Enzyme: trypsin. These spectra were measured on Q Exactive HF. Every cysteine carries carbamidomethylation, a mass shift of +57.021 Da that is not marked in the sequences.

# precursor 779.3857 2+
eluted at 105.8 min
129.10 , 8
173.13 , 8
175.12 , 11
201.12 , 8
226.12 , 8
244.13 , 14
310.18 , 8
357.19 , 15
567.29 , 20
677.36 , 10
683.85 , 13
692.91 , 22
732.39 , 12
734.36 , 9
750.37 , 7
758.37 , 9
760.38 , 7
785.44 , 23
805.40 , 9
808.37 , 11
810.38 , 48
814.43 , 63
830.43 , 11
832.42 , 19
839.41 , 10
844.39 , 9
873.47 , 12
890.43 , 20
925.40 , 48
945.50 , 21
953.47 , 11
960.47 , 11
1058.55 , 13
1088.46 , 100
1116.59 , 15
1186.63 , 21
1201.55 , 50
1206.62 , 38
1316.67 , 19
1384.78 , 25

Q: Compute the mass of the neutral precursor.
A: Using (m/z − 1.00728) × 2, the mass is 1556.757 Da.

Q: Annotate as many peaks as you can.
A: 175.12 y1 | 567.29 y5 | 810.38 y8 | 925.40 y9 | 1088.46 y10 | 1201.55 y11 | 244.13 b3 | 805.40 b8 | 226.12 b3-H2O | 129.10 a2

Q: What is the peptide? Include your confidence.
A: GVSLLYDGADAAYSR, near certain